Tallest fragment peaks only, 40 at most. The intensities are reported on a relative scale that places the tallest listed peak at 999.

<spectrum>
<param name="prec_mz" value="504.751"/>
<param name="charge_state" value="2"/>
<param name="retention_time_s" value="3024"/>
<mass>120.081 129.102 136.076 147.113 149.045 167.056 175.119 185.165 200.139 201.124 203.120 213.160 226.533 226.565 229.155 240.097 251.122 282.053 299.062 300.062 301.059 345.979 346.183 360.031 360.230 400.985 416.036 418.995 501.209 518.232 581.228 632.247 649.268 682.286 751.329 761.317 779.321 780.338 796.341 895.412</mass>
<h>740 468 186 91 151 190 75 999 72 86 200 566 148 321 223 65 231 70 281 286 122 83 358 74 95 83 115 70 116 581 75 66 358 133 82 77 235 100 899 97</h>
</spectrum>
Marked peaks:
346.18 → y3
518.23 → y5
649.27 → y6
796.34 → y7
895.41 → y8
213.16 → b2
360.23 → b3
501.21 → y5-NH3
632.25 → y6-NH3
779.32 → y7-NH3
185.17 → a2
120.08 → immonium F
Sequence: LVFMGDGRN (high, 99%)
Chemical formula: C43H69N13O13S; Calculated mass: 1007.4859 Da; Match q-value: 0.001; Organism: Fervidobacterium changbaicum; Peptide ends: one end was not made by the enzyme; Stretches of unproven order: G5-D6, G7-N9

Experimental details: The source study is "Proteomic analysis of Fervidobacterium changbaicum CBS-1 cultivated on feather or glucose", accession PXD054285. The sample was taken from Fervidobacterium changbaicum. The sample: strain: CBS-1; genome: CP026721. Protease used: trypsin. What were the spectra measured on? Orbitrap Exploris 480.